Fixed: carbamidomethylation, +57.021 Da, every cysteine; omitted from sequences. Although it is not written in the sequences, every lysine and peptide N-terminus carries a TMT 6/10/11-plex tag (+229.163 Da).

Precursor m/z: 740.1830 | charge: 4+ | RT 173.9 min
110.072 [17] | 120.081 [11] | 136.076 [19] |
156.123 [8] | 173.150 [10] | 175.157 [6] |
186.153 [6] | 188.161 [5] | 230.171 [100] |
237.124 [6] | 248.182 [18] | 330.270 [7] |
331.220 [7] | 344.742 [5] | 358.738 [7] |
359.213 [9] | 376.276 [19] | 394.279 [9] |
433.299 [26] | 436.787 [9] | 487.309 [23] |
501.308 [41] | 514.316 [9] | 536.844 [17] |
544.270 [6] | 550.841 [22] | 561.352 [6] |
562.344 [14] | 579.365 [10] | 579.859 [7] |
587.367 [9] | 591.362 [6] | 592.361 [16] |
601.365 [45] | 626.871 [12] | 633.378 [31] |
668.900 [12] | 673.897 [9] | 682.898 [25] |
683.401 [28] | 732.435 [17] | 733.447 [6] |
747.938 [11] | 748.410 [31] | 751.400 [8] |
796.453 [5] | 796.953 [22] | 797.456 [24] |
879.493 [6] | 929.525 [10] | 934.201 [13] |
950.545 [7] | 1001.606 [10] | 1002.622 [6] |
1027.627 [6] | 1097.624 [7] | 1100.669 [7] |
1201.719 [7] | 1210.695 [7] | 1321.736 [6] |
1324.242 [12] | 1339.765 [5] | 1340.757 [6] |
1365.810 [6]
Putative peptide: EKVGEVTYVELFKDAEGK
Match confidence: 99%
Calculated mass: 2956.6933 Da; Share of listed intensity explained: 67%; Backbone bonds with an ion: 15 of 17; From protein: Myelin expression factor 2 (Myef2, Q8C854); Measured neutral mass: 2956.703 Da; Stretches of unproven order: V3-G4, F12-K13
Peak labels: 120.081 [imm. F] | 136.076 [imm. Y] | 230.171 [cleaved tag] | 331.220 [a1] | 358.738 [b2^2+] | 359.213 [b1] | 376.276 [y1] | 433.299 [y2] | 436.787 [b4^2+] | 501.308 [b5^2+] | 550.841 [b6^2+] | 562.344 [y3] | 592.361 [b7-H2O^2+] | 601.365 [b7^2+] | 626.871 [y7^2+] | 633.378 [y4] | 673.897 [b8-H2O^2+] | 682.898 [b8^2+] | 683.401 [y8^2+] | 732.435 [b9^2+] | 733.447 [int(LFKD)] | 747.938 [y9^2+] | 748.410 [y5] | 796.953 [b10^2+] | 797.456 [y10^2+] | 929.525 [y12^2+] | 1001.606 [b5] | 1100.669 [b6] | 1201.719 [b7] | 1365.810 [y8]

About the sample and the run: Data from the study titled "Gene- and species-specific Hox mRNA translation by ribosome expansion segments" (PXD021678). The origin of the sample is Mus musculus. 4xS1m aptamer RNA affinity pulldown from cryomilled lysates, RNase A elution, reduction/alkylation, trypsin digestion, C18 desalting, TMT 6plex labelling; nano-UPLC C18 180 min gradient, Orbitrap Elite data-dependent top-15 HCD. Conditions of this sample: strain: C3H/10T1/2; material: cell lysate; extract: 4xS1m aptamer RNA pulldown, RNase A eluate. Protein cleavage by trypsin. Which instrument and fragmentation? LTQ Orbitrap Elite and HCD.